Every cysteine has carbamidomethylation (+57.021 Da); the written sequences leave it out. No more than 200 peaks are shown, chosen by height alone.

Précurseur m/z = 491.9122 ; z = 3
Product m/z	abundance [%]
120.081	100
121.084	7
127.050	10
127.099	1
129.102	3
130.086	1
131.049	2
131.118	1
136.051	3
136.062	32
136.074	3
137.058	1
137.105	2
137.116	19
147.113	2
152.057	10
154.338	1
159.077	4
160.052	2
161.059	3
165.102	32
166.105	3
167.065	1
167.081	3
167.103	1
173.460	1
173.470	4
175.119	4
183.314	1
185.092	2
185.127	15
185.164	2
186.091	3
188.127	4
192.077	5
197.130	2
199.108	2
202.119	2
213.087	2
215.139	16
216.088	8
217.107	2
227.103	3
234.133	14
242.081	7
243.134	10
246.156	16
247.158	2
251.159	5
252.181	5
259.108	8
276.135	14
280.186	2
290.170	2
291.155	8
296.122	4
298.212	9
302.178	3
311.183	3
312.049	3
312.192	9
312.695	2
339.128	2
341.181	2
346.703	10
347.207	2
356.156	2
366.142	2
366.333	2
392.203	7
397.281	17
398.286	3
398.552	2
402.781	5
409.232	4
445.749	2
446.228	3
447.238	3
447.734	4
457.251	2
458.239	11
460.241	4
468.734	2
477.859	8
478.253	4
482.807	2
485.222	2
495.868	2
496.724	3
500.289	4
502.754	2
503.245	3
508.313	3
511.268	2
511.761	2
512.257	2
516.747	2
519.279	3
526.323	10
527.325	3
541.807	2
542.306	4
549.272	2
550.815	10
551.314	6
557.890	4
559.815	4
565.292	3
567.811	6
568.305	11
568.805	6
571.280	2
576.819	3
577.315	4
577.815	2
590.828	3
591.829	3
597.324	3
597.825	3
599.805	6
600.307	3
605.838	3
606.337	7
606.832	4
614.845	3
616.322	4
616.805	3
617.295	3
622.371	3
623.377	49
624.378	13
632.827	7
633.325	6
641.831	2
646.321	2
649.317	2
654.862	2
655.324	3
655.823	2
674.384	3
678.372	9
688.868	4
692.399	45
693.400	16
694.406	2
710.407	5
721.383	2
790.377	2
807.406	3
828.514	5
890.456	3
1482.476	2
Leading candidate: FQTGNK(+8.01)S(+79.97)PEVLR(+10.01)
ID confidence: 0.98
Calculated monoisotopic mass: 1472.7144 Da
Precursor mass error: +0.3 ppm
Backbone bonds with an ion: 7 of 11
From protein: Chloride channel CLIC-like protein 1 (CLCC1, Q96S66)
Taxon: Homo sapiens
Measured neutral mass: 1472.715 Da
Stretches of unproven order: F1-Q2, T3-K6
Peak annotations: 185.127 y1, 298.212 y2, 397.281 y3, 526.323 y4, 623.377 y5, 312.192 y5++, 790.377 y6, 599.805 y10++, 276.135 b2, 508.313 y4-H2O, 692.399 y6-H3PO4, 346.703 y6-H3PO4++, 828.514 y7-H3PO4, 511.761 y8-H2O++, 500.289 y9-H3PO4++, 550.815 y10-H3PO4++, 614.845 y11-H3PO4++, 655.324 y11-NH3++, 259.108 b2-NH3, 159.077 internal-TG, 199.108 internal-PE-CO, 227.103 internal-PE, 251.159 internal-NK(+8.01), 409.232 internal-TGNK(+8.01), 120.081 Imm-F, 121.084 Imm-F isotope, 312.695 y5++ isotope, 347.207 y6-H3PO4++ isotope, 398.286 y3 isotope, 512.257 y8-H2O++ isotope, 527.325 y4 isotope, 551.314 y10-H3PO4++ isotope, 600.307 y10++ isotope, 624.378 y5 isotope, 655.823 y11-NH3++ isotope, 693.400 y6-H3PO4 isotope, 694.406 y6-H3PO4 2nd isotope

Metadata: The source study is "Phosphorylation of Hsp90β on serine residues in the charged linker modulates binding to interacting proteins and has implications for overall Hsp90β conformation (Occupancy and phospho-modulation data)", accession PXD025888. Derived from Homo sapiens. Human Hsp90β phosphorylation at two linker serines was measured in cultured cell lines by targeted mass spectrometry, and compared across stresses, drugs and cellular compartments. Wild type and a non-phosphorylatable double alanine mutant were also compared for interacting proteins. Data acquired on Orbitrap Fusion.